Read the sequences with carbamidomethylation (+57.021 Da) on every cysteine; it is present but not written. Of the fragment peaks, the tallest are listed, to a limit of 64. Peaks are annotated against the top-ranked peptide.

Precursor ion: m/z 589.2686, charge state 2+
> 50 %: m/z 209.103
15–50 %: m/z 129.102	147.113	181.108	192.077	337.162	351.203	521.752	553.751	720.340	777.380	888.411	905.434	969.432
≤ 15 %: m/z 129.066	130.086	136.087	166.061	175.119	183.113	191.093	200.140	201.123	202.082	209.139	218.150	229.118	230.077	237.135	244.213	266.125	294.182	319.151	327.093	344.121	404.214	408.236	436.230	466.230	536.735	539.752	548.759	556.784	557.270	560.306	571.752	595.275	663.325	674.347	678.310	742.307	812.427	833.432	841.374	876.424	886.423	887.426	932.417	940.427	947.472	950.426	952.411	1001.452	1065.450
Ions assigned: 209.103 is b2+, 905.434 is y8-CH4SO+, 181.108 is a2+, 337.162 is b3+, 129.102 is y1-H2O+, 147.113 is y1+, 777.380 is y7-CH4SO+, 969.432 is y8+, 351.203 is y3+, 521.752 is y9-CH4SO++, 553.751 is y9++, 130.086 is y1-NH3+, 678.310 is y6-CH4SO+, 841.374 is y7+, 742.307 is y6+, 557.270 is precursor-CH4SO++, 952.411 is y8-NH3+, 436.230 is b4+, 266.125 is internal-HQ, 595.275 is y5+, 466.230 is y4+, 319.151 is b3-H2O+, 408.236 is a4+, 294.182 is y2+, 191.093 is b2-H2O+
Top hit: AHQVM[Oxidation]EDGFK
Assignment confidence: high
Not ruled out: none found
Mods: oxidation on M5 | Molecular formula: C50H76N14O17S | Bond coverage: 9 of 9 | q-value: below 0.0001 | Observed mass: 1176.523 Da | Order not shown by the fragments: none
Further peaks fit a co-eluting peptide: NDNLGSTHYR, charge 2, m/z 588.77; its peaks: 175.119 is y1+, 230.077 is b2+, 344.121 is b3+, 663.325 is y5+, 720.340 is y6+, 833.432 is y7+, 947.472 is y8+

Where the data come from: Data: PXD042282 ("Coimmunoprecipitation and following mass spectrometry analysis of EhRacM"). Derived from Entamoeba histolytica HM-1:IMSS. Experimental condition: strain: HM-1:IMSS; material: trophozoites; genotype: empty vector (pEhEx-HA mock); treatment: DSP crosslinking; medium: BIS medium; extract: anti-HA co-immunoprecipitation eluate. The digesting enzyme was trypsin. Note that the instrument was Orbitrap Fusion Lumos.